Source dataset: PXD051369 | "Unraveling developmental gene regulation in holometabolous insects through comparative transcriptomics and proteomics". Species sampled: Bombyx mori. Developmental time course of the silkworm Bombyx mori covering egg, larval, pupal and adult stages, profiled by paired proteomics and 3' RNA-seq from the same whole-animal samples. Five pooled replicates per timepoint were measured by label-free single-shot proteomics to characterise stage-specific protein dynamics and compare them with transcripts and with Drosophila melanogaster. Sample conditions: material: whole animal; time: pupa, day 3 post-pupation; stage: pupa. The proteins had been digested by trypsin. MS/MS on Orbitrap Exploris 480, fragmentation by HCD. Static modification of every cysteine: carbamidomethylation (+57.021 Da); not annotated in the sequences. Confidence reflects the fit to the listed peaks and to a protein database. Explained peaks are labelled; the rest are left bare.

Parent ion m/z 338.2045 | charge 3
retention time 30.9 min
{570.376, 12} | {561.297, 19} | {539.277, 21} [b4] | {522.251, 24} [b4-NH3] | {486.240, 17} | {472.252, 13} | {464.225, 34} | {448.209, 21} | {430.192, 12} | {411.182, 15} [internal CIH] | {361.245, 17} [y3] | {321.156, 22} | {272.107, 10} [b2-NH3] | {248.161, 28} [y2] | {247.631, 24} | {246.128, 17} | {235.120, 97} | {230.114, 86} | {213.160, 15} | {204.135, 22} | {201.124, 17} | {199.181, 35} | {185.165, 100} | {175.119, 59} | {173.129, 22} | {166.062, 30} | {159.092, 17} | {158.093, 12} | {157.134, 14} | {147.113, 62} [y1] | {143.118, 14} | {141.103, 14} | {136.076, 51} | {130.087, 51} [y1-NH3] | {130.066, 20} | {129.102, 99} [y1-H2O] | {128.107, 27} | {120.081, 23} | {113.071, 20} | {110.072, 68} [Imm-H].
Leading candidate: KCIHILTK
Assignment confidence: near certain
Alternative assignments: none close
Modified residues: only the fixed ones | Elemental formula: C45H81N13O11S | Share of listed intensity explained: 31% | From protein: Coatomer subunit gamma (copg1, Q9NKX3) | Organism: Bombyx mori | Stretches of unproven order: K1-H4